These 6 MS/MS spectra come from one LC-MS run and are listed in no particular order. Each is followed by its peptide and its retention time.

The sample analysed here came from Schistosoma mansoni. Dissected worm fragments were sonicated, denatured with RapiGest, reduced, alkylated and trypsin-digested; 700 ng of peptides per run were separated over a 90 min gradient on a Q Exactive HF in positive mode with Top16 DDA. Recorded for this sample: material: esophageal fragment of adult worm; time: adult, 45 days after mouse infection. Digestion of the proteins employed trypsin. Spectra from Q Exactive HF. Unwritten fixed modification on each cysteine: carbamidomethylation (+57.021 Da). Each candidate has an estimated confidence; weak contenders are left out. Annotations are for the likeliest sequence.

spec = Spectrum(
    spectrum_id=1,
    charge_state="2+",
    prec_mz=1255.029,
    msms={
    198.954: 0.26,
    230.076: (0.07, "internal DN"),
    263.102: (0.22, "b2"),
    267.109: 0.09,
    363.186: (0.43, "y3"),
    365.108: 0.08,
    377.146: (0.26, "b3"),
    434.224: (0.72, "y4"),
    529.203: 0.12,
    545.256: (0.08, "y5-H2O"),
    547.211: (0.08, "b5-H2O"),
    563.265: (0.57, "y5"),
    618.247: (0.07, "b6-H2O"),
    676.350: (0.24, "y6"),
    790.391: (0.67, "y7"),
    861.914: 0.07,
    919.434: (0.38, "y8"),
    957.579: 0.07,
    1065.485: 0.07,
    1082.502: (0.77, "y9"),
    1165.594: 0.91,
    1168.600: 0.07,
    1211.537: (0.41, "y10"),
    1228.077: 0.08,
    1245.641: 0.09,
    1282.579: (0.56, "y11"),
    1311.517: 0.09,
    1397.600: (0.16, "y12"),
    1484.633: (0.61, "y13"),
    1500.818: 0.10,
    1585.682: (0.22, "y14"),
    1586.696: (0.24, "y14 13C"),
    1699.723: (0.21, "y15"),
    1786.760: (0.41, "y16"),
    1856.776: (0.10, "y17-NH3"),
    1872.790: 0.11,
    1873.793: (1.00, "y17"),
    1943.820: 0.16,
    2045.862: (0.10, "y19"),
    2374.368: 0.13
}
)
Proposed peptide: FDNSTASSNTSDAEYENLEASEK (almost certain)
RT (min): 43.8

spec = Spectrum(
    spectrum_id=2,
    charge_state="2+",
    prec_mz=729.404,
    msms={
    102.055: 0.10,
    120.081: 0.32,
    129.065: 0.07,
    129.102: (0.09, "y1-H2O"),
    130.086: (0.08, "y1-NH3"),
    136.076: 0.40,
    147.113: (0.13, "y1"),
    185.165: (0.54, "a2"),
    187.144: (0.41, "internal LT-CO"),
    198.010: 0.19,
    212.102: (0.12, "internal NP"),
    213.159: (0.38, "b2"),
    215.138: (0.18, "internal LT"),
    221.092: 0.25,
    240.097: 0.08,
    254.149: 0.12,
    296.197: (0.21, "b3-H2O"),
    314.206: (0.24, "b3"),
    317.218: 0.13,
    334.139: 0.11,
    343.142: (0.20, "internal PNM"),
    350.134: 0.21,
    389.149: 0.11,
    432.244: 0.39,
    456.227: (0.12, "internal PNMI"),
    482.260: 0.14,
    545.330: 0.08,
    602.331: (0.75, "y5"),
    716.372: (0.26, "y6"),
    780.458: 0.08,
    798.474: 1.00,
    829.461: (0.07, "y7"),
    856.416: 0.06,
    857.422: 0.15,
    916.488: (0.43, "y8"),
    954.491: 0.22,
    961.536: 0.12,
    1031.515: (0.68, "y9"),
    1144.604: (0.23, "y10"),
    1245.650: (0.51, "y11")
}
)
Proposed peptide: VLTLDSINPNMIK (almost certain)
RT (min): 62.2

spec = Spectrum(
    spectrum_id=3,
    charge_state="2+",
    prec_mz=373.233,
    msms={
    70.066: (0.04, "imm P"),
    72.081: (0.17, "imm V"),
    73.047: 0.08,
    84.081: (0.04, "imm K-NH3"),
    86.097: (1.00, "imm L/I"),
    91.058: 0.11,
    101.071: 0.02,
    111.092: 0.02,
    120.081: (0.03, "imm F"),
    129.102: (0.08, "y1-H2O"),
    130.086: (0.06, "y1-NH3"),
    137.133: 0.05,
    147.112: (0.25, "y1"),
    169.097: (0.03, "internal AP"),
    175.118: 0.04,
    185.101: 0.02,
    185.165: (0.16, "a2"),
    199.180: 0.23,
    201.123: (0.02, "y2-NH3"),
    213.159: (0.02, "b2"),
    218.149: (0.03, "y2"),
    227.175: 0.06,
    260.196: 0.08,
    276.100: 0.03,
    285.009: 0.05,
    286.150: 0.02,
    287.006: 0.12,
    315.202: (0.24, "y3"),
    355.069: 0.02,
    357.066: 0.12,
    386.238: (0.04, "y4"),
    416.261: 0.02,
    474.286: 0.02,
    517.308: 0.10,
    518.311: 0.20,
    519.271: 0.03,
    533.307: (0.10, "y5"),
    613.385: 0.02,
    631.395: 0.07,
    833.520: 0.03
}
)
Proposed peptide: VIFAPAK (almost certain)
RT (min): 34.3

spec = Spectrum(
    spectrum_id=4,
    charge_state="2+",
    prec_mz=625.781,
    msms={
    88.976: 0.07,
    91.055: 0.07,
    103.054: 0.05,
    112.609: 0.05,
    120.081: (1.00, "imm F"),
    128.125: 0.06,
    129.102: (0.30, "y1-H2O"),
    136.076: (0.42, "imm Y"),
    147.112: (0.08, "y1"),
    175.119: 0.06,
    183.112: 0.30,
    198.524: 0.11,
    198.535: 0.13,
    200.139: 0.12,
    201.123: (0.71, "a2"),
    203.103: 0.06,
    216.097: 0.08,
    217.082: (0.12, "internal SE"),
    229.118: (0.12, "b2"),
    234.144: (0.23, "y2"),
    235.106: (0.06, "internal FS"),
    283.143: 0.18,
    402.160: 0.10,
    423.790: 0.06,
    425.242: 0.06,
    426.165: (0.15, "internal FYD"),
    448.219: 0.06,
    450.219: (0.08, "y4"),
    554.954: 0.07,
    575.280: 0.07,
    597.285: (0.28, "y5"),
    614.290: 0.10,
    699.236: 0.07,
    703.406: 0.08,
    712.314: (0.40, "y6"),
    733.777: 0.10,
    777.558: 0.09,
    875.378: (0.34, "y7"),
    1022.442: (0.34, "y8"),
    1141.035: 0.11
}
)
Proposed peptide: EVFYDFSESK (almost certain)
RT (min): 51.9

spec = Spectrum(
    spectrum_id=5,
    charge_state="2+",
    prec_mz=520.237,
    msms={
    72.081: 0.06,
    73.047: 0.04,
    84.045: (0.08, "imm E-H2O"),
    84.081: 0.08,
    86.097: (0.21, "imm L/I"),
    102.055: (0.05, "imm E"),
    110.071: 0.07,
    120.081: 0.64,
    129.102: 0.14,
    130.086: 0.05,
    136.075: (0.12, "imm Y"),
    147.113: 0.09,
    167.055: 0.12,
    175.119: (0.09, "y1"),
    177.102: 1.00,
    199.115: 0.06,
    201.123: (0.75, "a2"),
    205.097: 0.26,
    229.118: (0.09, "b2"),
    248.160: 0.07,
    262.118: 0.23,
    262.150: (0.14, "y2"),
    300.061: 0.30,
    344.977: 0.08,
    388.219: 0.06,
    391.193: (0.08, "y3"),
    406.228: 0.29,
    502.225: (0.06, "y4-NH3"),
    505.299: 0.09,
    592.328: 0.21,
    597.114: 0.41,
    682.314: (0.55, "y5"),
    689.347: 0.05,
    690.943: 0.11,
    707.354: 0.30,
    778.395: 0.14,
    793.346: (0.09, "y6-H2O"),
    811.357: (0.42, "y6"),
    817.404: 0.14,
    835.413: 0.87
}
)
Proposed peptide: DLEYQESR (almost certain)
RT (min): 29.5

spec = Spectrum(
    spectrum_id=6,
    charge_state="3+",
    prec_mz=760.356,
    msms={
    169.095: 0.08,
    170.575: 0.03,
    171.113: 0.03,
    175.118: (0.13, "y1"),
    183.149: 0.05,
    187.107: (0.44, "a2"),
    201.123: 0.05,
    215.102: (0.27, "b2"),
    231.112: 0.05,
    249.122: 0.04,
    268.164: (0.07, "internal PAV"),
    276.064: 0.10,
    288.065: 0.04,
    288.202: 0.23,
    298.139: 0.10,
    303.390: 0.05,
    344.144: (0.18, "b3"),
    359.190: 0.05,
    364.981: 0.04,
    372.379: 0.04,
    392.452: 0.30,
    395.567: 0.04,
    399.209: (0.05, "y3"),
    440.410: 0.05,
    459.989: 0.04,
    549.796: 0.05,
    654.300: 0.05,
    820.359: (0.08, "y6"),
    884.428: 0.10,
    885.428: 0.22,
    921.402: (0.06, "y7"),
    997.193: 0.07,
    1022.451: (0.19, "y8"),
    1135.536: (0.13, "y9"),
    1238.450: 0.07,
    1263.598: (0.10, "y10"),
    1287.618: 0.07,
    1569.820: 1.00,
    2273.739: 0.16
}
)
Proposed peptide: DVEFPAVEEQITTEYESHR (almost certain)
RT (min): 64.6